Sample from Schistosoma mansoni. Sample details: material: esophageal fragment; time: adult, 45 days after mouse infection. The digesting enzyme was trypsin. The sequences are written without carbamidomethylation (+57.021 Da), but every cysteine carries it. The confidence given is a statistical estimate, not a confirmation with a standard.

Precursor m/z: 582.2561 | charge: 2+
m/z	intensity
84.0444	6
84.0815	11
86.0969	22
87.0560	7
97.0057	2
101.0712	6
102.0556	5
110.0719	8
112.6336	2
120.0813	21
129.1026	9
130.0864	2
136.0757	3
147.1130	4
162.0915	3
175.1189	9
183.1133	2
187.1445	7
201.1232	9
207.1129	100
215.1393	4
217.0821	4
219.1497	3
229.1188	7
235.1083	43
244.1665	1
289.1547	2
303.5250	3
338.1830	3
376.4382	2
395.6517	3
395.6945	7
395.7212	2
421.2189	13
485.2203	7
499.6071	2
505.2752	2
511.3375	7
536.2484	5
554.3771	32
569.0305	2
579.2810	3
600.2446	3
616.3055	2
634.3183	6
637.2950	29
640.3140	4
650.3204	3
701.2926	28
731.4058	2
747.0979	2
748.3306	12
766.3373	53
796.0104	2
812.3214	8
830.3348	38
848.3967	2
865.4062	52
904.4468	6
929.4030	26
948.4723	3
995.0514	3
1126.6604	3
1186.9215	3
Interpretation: SFVETDM(+15.99)YR (0.99)
Mods: oxidation on M7 | Elemental formula: C50H74N12O18S | Calculated mass: 1162.4965 Da | Precursor error: +1.0 ppm | Cleavages seen: 7 of 8 | Neutral mass: 1162.498 Da
What each peak is: 175.1189 = y1; 338.1830 = y2; 485.2203 = y3; 600.2446 = y4; 701.2926 = y5; 830.3348 = y6; 929.4030 = y7; 235.1083 = b2; 421.2189 = y3-CH4SO; 536.2484 = y4-CH4SO; 637.2950 = y5-CH4SO; 766.3373 = y6-CH4SO; 812.3214 = y6-H2O; 865.4062 = y7-CH4SO; 207.1129 = a2; 201.1232 = internal-VE-CO; 217.0821 = internal-TD; 229.1188 = internal-VE; 84.0444 = imm(E-H2O); 102.0556 = imm(E); 120.0813 = imm(F); 136.0757 = imm(Y)